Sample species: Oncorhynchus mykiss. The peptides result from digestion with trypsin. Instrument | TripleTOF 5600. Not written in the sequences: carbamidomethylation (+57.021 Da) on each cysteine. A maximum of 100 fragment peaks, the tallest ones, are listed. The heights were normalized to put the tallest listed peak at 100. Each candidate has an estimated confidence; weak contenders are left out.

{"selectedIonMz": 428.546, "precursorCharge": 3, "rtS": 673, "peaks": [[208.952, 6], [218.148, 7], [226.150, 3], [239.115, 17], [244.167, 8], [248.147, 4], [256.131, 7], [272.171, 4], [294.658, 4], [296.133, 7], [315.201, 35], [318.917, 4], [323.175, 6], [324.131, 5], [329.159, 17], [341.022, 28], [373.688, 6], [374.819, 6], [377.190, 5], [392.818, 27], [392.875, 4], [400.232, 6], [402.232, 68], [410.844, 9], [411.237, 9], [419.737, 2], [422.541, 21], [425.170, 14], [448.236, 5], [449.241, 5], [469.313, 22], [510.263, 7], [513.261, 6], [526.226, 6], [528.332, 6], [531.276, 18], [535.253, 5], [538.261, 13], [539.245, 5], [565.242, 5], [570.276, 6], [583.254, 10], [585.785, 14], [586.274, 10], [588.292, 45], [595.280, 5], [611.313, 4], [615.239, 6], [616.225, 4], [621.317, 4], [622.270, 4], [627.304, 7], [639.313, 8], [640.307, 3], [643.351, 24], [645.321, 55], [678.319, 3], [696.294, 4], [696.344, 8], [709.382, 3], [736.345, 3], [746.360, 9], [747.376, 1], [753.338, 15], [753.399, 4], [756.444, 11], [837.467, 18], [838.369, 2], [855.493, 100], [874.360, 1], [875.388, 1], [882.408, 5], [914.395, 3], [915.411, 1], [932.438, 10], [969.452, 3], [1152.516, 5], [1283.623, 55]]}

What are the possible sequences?
ITHGETGGESPAK
Match confidence: confident

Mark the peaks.
y2 at 218.148 | y3 at 315.201 | y4 at 402.232 | y5 at 531.276 | y6 at 588.292 | y6^2 at 294.658 | y7 at 645.321 | y8 at 746.360 | y8^2 at 373.688 | y10 at 932.438 | y11^2 at 535.253 | b5 at 538.261 | b6 at 639.313 | b7 at 696.344 | b8 at 753.338 | b9 at 882.408 | y5-18 at 513.261 | y7-18 at 627.304 | y10-17 at 915.411 | y12-18 at 1152.516 | b7-18 at 678.319 | a5 at 510.263 | a6 at 611.313 | prec-18^3 at 422.541 | prec at 1283.623 | int(SPA) at 256.131 | int(THG) at 296.133 | int(HGE) at 324.131

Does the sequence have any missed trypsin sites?
Missed sites: 0.